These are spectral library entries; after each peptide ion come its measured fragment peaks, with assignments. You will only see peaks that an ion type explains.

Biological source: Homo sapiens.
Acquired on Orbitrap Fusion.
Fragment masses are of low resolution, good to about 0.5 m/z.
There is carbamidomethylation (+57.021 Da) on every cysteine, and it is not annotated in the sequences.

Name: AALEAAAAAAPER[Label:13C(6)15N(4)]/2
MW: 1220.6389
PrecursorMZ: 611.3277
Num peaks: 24
143.09 24 b2
185.06 70 y1
256.10 31 b3
314.18 27 y2
385.12 24 b4
393.18 29 y3-H2O
411.18 46 y3
428.21 15 a5
456.26 18 b5
482.30 56 y4
483.29 12 y4 M+1
527.19 13 b6
553.23 56 y5
554.21 18 y5 M+1
624.31 72 y6
625.40 25 y6 M+1
695.26 100 y7
696.30 33 y7 M+1
766.37 89 y8
767.33 49 y8 M+1
837.41 87 y9
838.41 42 y9 M+1
966.47 53 y10
967.45 30 y10 M+1
Confidence: secure, 99%

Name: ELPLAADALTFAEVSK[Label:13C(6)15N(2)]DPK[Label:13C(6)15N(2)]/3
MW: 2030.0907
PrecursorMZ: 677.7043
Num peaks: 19
215.09 51 a2
234.13 18 y2-H2O
243.10 10 b2
252.12 100 y2
322.14 10 b3-H2O
567.27 7 a6
590.35 9 y5
689.31 8 y6
753.40 6 a8
754.39 9 y14++
789.99 13 y15++
818.39 11 y7
846.61 6 y16++
886.41 17 y17-NH3++ or y17-H2O++
889.42 15 y8
1036.49 12 y9
1137.47 22 y10
1138.43 9 y10 M+1
1250.60 6 y11
Confidence: secure, 99%